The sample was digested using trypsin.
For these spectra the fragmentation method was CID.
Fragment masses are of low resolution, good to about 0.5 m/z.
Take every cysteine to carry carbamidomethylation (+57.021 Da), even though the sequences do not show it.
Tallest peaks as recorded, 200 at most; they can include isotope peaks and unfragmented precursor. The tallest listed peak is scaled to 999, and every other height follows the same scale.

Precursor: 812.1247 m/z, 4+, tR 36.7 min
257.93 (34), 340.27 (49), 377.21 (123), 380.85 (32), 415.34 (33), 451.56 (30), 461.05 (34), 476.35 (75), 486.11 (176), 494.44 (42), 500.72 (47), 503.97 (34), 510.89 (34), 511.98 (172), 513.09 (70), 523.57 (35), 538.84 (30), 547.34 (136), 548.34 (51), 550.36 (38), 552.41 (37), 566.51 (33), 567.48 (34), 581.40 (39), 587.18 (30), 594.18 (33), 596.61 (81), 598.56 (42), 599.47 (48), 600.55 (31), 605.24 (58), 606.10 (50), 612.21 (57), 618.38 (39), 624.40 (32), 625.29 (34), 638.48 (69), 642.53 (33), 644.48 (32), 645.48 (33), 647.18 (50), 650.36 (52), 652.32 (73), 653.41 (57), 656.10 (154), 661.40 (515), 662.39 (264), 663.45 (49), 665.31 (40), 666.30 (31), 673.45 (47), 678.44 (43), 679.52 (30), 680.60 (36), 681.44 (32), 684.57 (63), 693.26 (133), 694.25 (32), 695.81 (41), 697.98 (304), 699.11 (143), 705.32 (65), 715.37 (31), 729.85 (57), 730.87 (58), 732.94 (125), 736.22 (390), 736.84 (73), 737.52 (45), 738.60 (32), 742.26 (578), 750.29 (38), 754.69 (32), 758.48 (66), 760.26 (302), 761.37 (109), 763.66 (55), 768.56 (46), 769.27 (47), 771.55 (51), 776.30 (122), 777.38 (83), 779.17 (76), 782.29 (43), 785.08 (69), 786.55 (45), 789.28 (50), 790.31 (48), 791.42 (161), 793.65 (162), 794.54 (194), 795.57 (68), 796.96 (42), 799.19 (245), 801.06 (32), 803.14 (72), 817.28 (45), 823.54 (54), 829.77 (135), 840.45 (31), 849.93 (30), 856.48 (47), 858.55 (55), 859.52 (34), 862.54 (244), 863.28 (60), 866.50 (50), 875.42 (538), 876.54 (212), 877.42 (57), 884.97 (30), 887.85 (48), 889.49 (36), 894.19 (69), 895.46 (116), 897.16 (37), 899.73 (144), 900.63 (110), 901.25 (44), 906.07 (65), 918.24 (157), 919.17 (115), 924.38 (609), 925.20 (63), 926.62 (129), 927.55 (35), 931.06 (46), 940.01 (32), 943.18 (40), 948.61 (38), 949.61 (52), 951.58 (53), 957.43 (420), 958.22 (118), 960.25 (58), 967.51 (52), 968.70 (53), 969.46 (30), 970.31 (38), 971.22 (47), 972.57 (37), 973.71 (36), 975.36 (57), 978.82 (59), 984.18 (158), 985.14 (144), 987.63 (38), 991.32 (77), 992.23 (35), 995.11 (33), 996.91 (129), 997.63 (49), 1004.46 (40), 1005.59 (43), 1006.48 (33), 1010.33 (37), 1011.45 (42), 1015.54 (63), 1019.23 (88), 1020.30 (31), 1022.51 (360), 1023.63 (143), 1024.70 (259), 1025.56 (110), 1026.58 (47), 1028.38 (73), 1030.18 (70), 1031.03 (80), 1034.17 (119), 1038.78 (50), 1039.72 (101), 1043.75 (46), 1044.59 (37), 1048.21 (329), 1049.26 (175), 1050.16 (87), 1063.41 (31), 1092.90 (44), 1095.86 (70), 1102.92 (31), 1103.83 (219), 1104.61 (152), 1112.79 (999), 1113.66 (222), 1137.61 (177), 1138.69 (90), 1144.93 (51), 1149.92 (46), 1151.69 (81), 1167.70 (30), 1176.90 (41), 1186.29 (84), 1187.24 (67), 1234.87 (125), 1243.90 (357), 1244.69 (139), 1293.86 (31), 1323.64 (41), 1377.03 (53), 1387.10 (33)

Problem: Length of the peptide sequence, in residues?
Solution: 29 residues in total.

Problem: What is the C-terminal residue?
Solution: K (lysine).

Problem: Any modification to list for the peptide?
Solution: No.

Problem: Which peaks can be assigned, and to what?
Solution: 377.21 = y(3); 476.35 = y(4); 547.34 = y(5); 661.40 = y(6); 760.26 = y(7); 875.42 = y(8); 1022.51 = y(9); 511.98 = y(9)++; 1151.69 = y(10); 697.98 = y(12)++; 1019.23 = y(18)++; 899.73 = y(24)+++; 996.91 = y(26)+++; 656.10 = b(12)++; 926.62 = b(17)++; 984.18 = b(18)++; 1048.21 = b(19)++; 1112.79 = b(20)++; 742.26 = b(20)+++; 1186.29 = b(21)++; 1243.90 = b(22)++; 862.54 = b(23)+++; 924.38 = b(25)+++; 957.43 = b(26)+++; 548.34 = y(5) isotope; 662.39 = y(6) isotope; 761.37 = y(7) isotope; 876.54 = y(8) isotope; 1023.63 = y(9) isotope

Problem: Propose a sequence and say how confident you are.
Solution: VGTYEGRNANFTGEHFADQEFDVNAVTEK
Conf.: 0.99
Alternatives: none found

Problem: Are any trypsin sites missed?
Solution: 1 missed, following R7.

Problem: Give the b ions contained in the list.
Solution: b12, b17, b18, b19, b20, b21, b22, b23, b25 and b26.

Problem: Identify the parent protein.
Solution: Quinol oxidase subunit 2 (qoxA, P34957), residues 204 to 232.

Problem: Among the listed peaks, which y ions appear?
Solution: y3, y4, y5, y6, y7, y8, y9, y10, y12, y18, y24 and y26.